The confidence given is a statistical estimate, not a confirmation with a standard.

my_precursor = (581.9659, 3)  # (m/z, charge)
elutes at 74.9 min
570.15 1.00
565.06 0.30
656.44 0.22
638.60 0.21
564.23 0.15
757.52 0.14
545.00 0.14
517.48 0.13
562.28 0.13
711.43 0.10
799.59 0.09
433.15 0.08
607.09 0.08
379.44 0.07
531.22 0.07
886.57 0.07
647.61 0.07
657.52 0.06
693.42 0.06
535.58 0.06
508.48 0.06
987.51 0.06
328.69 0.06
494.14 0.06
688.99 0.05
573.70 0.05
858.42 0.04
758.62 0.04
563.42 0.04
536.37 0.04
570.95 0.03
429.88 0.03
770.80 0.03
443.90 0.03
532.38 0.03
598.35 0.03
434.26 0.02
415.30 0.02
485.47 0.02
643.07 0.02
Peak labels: 656.44 y6, 757.52 y7 +T, 379.44 y7^2+, 886.57 y8 +E, 443.90 y8^2+, 517.48 y9^2+ +F, 647.61 y11^2+ +FL, 598.35 b5, 711.43 b6 +L, 858.42 b7 +F, 429.88 b7^2+, 987.51 b8 +E, 545.00 b9^2+ +T, 799.59 b14^2+, 565.06 y10-H2O^2+, 688.99 y12-H2O^2+, 433.15 b4-H2O, 693.42 b6-H2O, 638.60 y11-H2O^2+ or y6-H2O, 434.26 b4-H2O isotope, 657.52 y6 isotope, 758.62 y7 isotope
Suggested sequence: EGYTFLFETPLEGLK (prob. 90%)
Modifications: none | Elemental formula: C83H122N16O25 | Monoisotopic mass: 1742.8767 Da | Share of listed intensity explained: 51% | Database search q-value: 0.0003

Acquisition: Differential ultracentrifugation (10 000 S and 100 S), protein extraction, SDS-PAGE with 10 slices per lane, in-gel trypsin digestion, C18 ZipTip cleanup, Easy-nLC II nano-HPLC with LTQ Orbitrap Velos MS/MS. Sample conditions: run type: fraction series; organism: Methanosaeta and Candidatus Velamenicoccus archaeovorus (enrichment culture); material: cells; medium: methanogenic medium with limonene as carbon source; fraction: gel slice 10. The protease here was trypsin. MS2 spectra: CID, acquired on LTQ Orbitrap Velos. Fragment m/z values are accurate only to about 0.5.